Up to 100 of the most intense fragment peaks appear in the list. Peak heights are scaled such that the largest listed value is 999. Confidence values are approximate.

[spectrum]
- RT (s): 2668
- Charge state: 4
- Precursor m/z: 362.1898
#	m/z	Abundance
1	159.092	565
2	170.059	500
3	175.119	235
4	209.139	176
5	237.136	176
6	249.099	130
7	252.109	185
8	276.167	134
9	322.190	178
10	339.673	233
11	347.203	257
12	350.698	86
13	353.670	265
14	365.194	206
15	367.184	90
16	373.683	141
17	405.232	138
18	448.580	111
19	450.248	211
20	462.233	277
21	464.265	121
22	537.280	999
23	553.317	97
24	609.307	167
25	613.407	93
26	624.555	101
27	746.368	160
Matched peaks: y1 +R = 175.12 | y2 +T = 276.17 | y3 +A = 347.20 | y4 +D = 462.23 | y5 +F = 609.31 | y6 +H = 746.37 | y6^2+ = 373.68 | b2 +HN = 252.11 | b3 +I = 365.19 | b4 +V = 464.27 | b6^2+ +HV = 350.70 | b9^3+ +HFD = 367.18
Putative peptide: HNIVHVHFDATR
Match probability: 99%
Mods: none | Theoretical neutral mass: 1444.7324 Da | Mass error: -1.6 ppm | Matched intensity: 34% | Protein match: WD repeat and FYVE domain-containing protein 2 (Wdfy2, Q8BUB4) | Taxon: Mus musculus

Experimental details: Sample: Mus musculus. Digestion enzyme: trypsin. Fragmentation was carried out by HCD, with Orbitrap Exploris 480 as the instrument.